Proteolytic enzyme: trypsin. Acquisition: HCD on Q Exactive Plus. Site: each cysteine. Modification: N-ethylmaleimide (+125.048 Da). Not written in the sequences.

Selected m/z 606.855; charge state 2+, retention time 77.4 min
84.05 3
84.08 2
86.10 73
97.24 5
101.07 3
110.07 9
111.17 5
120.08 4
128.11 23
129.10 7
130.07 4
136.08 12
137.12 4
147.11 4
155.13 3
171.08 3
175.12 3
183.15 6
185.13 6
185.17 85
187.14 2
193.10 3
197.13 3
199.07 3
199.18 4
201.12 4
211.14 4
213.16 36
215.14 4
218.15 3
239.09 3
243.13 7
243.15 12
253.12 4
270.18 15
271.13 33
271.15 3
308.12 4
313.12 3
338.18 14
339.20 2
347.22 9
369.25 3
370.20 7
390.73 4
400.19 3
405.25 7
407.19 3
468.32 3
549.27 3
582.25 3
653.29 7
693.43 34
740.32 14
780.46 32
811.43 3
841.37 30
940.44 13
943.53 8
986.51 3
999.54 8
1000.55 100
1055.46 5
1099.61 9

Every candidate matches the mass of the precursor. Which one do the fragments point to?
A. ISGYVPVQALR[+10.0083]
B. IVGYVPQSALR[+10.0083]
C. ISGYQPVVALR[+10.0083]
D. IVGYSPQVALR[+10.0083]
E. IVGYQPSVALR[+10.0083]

D.

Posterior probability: 0.99
Fragment annotation: y9 (1000.55); a2 (185.17); imm L/I (86.10); b2 (213.16); y6 (693.43); y7 (780.46); b3 (270.18); imm Y (136.08); y6²⁺ (347.22); y10 (1099.61); y8 (943.53); y1 (185.13); GYS internal (308.12); y7²⁺ (390.73); y3 (369.25); imm Q (101.07); imm Q-NH3 (84.05); y4 (468.32); VGYS internal (407.19)